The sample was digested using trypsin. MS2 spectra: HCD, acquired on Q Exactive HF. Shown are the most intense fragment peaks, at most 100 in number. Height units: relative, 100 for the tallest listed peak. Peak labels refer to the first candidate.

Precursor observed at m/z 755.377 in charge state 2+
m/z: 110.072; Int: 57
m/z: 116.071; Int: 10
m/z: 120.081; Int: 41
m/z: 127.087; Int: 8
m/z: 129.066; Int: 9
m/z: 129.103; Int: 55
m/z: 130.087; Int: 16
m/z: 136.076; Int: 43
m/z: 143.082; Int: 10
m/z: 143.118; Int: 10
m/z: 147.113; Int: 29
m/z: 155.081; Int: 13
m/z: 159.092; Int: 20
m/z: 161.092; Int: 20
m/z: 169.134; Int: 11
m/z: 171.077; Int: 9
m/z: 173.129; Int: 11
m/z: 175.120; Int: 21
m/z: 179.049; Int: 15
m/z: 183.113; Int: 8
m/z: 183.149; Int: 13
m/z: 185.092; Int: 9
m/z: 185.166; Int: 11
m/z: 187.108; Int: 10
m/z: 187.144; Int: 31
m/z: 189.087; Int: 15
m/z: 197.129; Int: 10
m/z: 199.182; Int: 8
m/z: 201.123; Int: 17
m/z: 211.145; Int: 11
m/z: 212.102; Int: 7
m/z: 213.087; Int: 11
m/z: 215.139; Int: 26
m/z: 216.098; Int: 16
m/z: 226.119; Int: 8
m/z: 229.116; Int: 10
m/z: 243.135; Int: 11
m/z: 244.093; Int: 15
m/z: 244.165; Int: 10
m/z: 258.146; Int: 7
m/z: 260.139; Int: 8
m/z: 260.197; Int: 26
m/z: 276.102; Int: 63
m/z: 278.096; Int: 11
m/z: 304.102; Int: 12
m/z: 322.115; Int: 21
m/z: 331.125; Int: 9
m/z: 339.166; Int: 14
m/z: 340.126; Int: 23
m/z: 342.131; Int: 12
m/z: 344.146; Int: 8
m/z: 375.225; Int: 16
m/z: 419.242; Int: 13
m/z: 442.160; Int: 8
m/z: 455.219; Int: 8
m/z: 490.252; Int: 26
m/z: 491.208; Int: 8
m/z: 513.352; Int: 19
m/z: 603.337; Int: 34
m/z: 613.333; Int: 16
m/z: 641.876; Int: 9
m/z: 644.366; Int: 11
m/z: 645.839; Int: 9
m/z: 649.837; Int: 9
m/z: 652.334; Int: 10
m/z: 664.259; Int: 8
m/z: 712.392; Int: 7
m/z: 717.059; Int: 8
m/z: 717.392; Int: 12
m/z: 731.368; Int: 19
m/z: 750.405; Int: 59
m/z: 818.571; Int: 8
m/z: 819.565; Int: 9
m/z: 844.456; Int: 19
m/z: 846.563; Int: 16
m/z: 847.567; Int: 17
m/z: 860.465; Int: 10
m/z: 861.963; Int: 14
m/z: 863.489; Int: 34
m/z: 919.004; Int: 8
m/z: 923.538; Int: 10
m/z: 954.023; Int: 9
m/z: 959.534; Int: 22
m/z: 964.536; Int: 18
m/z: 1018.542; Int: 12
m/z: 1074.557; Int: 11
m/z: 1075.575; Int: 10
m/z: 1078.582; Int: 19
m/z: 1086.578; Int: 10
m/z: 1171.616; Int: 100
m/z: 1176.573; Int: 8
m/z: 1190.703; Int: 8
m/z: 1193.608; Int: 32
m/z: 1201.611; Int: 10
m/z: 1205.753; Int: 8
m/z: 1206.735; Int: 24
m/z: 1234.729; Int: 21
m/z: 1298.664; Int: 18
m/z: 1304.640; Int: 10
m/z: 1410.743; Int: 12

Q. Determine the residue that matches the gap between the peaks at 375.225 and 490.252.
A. With a residue mass of 115.027, aspartate (D) matches the gap of 115.027.

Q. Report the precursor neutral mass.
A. The calculation (m/z − 1.00728) × 2 returns 1508.739 Da.

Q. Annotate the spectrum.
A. y1 +K at 147.113 | y2 +L at 260.197 | y3 +D at 375.225 | y4 +D at 490.252 | y5 +L at 603.337 | y6 +F at 750.405 | y7 +L at 863.489 | y8 +T at 964.536 | y9 +N at 1078.582 | y10 +D at 1193.608 | b2 +TS at 189.087 | y1-H2O at 129.103 | y1-NH3 at 130.087 | y10-NH3 at 1176.573 | y11-NH3 at 1304.640 | y11-H2O(2+) at 652.334 | b2-H2O at 171.077 | a2 at 161.092 | internal-SQD at 331.125 | internal-LDD at 344.146 | Imm-F at 120.081

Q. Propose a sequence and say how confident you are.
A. {"TSQDNTLFLDDLK": "confident"}

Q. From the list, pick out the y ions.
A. y1, y2, y3, y4, y5, y6, y7, y8, y9 and y10.